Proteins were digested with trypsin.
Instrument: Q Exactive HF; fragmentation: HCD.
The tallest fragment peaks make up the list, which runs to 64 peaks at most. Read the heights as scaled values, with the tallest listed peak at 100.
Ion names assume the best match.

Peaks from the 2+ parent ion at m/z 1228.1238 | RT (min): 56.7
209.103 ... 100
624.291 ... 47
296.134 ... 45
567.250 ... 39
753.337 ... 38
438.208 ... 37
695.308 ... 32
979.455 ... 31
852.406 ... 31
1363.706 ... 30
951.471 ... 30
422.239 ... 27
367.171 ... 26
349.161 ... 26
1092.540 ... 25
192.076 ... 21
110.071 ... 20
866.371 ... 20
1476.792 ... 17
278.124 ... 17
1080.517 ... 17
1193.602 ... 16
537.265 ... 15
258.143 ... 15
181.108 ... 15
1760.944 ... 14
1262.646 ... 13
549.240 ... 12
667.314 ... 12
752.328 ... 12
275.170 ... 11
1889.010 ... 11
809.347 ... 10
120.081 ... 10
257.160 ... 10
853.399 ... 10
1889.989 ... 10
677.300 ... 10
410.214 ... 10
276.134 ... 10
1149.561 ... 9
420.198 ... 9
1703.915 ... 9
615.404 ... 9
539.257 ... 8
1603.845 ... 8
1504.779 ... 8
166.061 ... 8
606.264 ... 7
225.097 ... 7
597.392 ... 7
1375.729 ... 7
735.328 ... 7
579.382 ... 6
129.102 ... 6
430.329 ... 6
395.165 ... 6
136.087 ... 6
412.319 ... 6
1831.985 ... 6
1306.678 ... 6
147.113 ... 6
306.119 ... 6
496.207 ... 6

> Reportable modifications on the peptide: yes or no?
Negative.

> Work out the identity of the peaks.
y1 +K (147.113), y2 +Q (275.170), y3 +F (422.239), y4 +D (537.265), y5 +S (624.291), y6 +E (753.337), y7 +V (852.406), y8 +V (951.471), y9 +E (1080.517), y10 +L (1193.602), y11 +L (1306.678), y12 +G (1363.706), y13 +I (1476.792), y16 +GGI (1703.915), y17 +G (1760.944), y19 +GA (1889.010), b2 +AH (209.103), b3 +S (296.134), b4 +A (367.171), b5 +A (438.208), b6 +E (567.250), b8 +GA (695.308), b9 +G (752.328), b10 +G (809.347), b11 +G (866.371), b12 +I (979.455), b13 +I (1092.540), b14 +G (1149.561), b15 +L (1262.646), b16 +L (1375.729), b17 +E (1504.779), b18 +V (1603.845), y1-18 (129.102), y2-18 (257.160), y2-17 (258.143), y6-18 (735.328), b3-18 (278.124), b4-18 (349.161), b5-18 (420.198), b6-18 (549.240), b7-18 (606.264), b8-18 (677.300), a2 (181.108), a5 (410.214), a6 (539.257), a8 (667.314), int. HS (225.097), int. FQ (276.134), Imm-H (110.071), Imm-F (120.081)

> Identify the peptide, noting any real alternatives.
AHSAAEGAGGGIIGLLEVVESDFQK (high, 99%)

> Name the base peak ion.
You are looking at b2 at m/z 209.103, which corresponds to the first 2 residues (AH), charge 1+.

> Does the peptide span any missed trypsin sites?
There are none.

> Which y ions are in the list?
y1, y2, y3, y4, y5, y6, y7, y8, y9, y10, y11, y12, y13, y16, y17 and y19.

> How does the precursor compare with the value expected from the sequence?
The computed m/z is 1228.1268; the error is therefore -2.5 ppm.